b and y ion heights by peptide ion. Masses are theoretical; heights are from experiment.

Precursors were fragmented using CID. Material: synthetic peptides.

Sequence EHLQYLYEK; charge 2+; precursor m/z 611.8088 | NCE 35
267.109 , 24.98 b2
276.155 , 11.83 y2
336.161 , 0.28 b5^2
358.187 , 0.43 y5^2
380.193 , 23.63 b3
422.216 , 0.25 y6^2
439.219 , 43.46 y3
474.235 , 0.70 b7^2
478.758 , 0.91 y7^2
508.251 , 7.43 b4
538.756 , 1.16 b8^2
547.287 , 37.62 y8^2
552.303 , 33.76 y4
671.315 , 4.93 b5
715.366 , 71.97 y5
784.399 , 13.60 b6
843.425 , 70.17 y6
947.462 , 10.21 b7
956.509 , 100.00 y7
1076.505 , 11.99 b8
1093.568 , 0.35 y8

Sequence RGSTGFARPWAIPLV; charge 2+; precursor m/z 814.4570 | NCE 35
231.170 , 1.61 y2
301.162 , 1.74 b3
328.223 , 25.05 y3
339.172 , 0.50 b7^2
402.210 , 3.56 b4
417.222 , 6.60 b8^2
441.307 , 100.00 y4
459.231 , 2.72 b5
465.749 , 2.60 b9^2
476.292 , 5.03 y8^2
512.344 , 11.72 y5
558.789 , 9.78 b10^2
585.345 , 3.63 y10^2
594.307 , 85.11 b11^2
606.299 , 11.26 b6
613.856 , 3.34 y11^2
650.849 , 58.54 b12^2
664.380 , 3.46 y12^2
677.337 , 14.38 b7
698.424 , 12.96 y6
699.375 , 23.55 b13^2
736.406 , 1.81 y14^2
755.917 , 91.60 b14^2
795.476 , 11.91 y7
833.438 , 19.70 b8
930.490 , 1.14 b9
951.577 , 3.95 y8
1022.615 , 7.15 y9
1116.570 , 2.09 b10
1169.683 , 4.25 y10
1187.607 , 1.75 b11
1226.704 , 11.59 y11
1300.691 , 3.29 b12
1327.752 , 2.85 y12
1397.744 , 1.65 b13
1414.784 , 7.80 y13
1471.806 , 22.45 y14

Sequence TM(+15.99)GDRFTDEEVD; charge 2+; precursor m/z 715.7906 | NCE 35
233.113 , 2.88 y2
249.090 , 0.78 b2
362.156 , 1.74 y3
413.182 , 0.18 b7^2
421.139 , 1.36 b4
470.695 , 1.93 b8^2
491.198 , 1.15 y4
535.216 , 2.96 b9^2
577.240 , 2.91 b5
599.738 , 82.28 b10^2
606.225 , 1.43 y5
649.272 , 100.00 b11^2
665.267 , 1.18 y11^2
707.273 , 4.47 y6
724.308 , 1.50 b6
825.356 , 4.74 b7
854.341 , 1.25 y7
940.383 , 5.92 b8
1010.443 , 1.35 y8
1069.426 , 8.54 b9
1125.469 , 0.34 y9
1182.491 , 3.44 y10
1198.468 , 19.53 b10
1297.536 , 0.41 b11

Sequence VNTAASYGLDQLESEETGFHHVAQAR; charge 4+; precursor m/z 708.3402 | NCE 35
214.119 , 2.98 b2
223.130 , 0.52 y4^2
246.156 , 0.07 y2
273.484 , 0.25 y7^3
315.166 , 3.40 b3
322.507 , 0.55 y8^3
341.193 , 2.90 y6^2
341.514 , 2.90 y9^3
374.215 , 0.59 y3
375.197 , 0.90 y10^3
386.203 , 3.88 b4
409.723 , 1.03 y7^2
418.211 , 0.62 y11^3
445.252 , 2.98 y4
457.241 , 2.67 b5
461.225 , 0.63 y12^3
483.257 , 1.67 y8^2
490.236 , 3.92 y13^3
511.768 , 7.71 y9^2
533.250 , 3.43 y14^3
544.273 , 8.76 b6
544.320 , 8.76 y5
562.291 , 21.11 y10^2
570.945 , 3.88 y15^3
613.631 , 5.32 y16^3
626.813 , 10.82 y11^2
651.973 , 18.35 y17^3
681.379 , 9.53 y6
689.668 , 8.11 y18^3
691.334 , 10.53 y12^2
708.675 , 0.14 y19^3
734.850 , 43.02 y13^2
763.014 , 39.48 b21^3
763.029 , 39.48 y20^3
764.357 , 3.25 b8
792.040 , 72.36 y21^3
799.371 , 61.72 y14^2
818.438 , 1.23 y7
819.715 , 2.76 b23^3
855.913 , 27.86 y15^2
862.402 , 1.84 b24^3
873.081 , 100.00 y24^3
877.441 , 1.58 b9
886.081 , 0.65 b25^3
911.095 , 9.01 y25^3
919.943 , 7.22 y16^2
965.506 , 1.11 y8
977.456 , 18.54 y17^2
992.468 , 1.13 b10
1022.528 , 0.44 y9
1033.998 , 3.67 y18^2
1062.509 , 15.00 y19^2
1075.487 , 0.62 b20^2
1120.527 , 1.55 b11
1123.576 , 0.47 y10
1144.041 , 5.56 y20^2
1187.557 , 3.19 y21^2
1193.551 , 0.35 b22^2
1223.075 , 2.24 y22^2
1229.069 , 0.05 b23^2
1233.611 , 0.83 b12
1252.618 , 0.55 y11
1328.617 , 0.07 b25^2
1381.661 , 0.07 y12
1468.693 , 0.09 y13

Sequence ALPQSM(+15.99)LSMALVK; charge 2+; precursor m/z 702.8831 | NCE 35
246.181 , 0.98 y2
282.181 , 0.27 b3
359.265 , 1.31 y3
381.233 , 0.13 y7^2
410.240 , 0.36 b4
430.302 , 1.47 y4
497.272 , 0.82 b5
498.267 , 1.27 y9^2
561.343 , 0.96 y5
562.296 , 2.48 y10^2
610.823 , 100.00 y11^2
644.307 , 1.25 b6
648.375 , 1.71 y6
667.365 , 5.98 y12^2
757.391 , 0.83 b7
761.459 , 2.30 y7
844.423 , 1.40 b8
908.494 , 1.23 y8
975.464 , 1.44 b9
995.526 , 2.07 y9
1046.501 , 0.93 b10
1123.585 , 0.35 y10
1159.585 , 2.01 b11
1220.638 , 2.01 y11
1258.653 , 4.17 b12
1333.722 , 0.06 y12

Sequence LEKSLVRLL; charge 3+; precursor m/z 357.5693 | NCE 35
132.102 , 2.50 y1
186.118 , 0.10 b3^2
201.147 , 1.00 y3^2
229.634 , 1.14 b4^2
243.134 , 8.28 b2
245.186 , 2.90 y2
250.681 , 6.63 y4^2
286.176 , 5.27 b5^2
307.223 , 2.73 y5^2
335.710 , 2.75 b6^2
350.739 , 0.04 y6^2
371.229 , 2.10 b3
401.287 , 31.64 y3
413.761 , 5.92 b7^2
414.787 , 27.08 y7^2
458.261 , 2.22 b4
470.303 , 67.72 b8^2
479.308 , 100.00 y8^2
500.355 , 36.35 y4
571.345 , 4.33 b5
613.440 , 2.58 y5
670.413 , 0.11 b6
700.472 , 7.12 y6
826.515 , 0.20 b7
828.567 , 0.02 y7
957.609 , 0.01 y8

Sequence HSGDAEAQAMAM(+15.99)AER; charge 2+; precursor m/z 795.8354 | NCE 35
225.098 , 8.17 b2
282.120 , 2.49 b3
304.162 , 3.88 y2
375.199 , 12.96 y3
397.147 , 39.65 b4
398.178 , 4.61 y7^2
398.665 , 0.78 b8^2
434.183 , 1.01 b9^2
462.207 , 1.07 y8^2
468.184 , 16.48 b5
499.703 , 1.02 b10^2
522.234 , 16.35 y4
535.222 , 3.07 b11^2
562.247 , 2.26 y10^2
593.271 , 40.01 y5
597.226 , 52.98 b6
644.258 , 0.88 b13^2
655.279 , 0.72 y12^2
668.263 , 35.52 b7
683.790 , 3.47 y13^2
708.780 , 2.12 b14^2
724.312 , 46.83 y6
727.306 , 16.15 y14^2
867.359 , 29.66 b9
923.407 , 50.49 y8
994.444 , 100.00 y9
998.400 , 34.11 b10
1069.437 , 24.05 b11
1123.487 , 43.19 y10
1194.524 , 78.37 y11
1216.472 , 10.62 b12
1287.509 , 4.58 b13
1309.551 , 10.55 y12
1366.573 , 96.00 y13
1416.552 , 18.93 b14
1453.605 , 32.74 y14

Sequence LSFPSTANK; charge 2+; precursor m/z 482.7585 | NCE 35
147.113 , 0.42 y1
201.123 , 12.15 b2
217.124 , 0.62 y4^2
261.156 , 1.28 y2
309.166 , 3.90 y6^2
332.193 , 1.23 y3
348.192 , 5.47 b3
382.701 , 84.28 y7^2
426.217 , 1.07 y8^2
433.241 , 1.48 y4
445.245 , 1.53 b4
520.273 , 5.01 y5
532.277 , 0.74 b5
617.325 , 100.00 y6
633.324 , 0.85 b6
704.361 , 2.29 b7
764.394 , 47.92 y7
818.404 , 1.03 b8
851.426 , 9.06 y8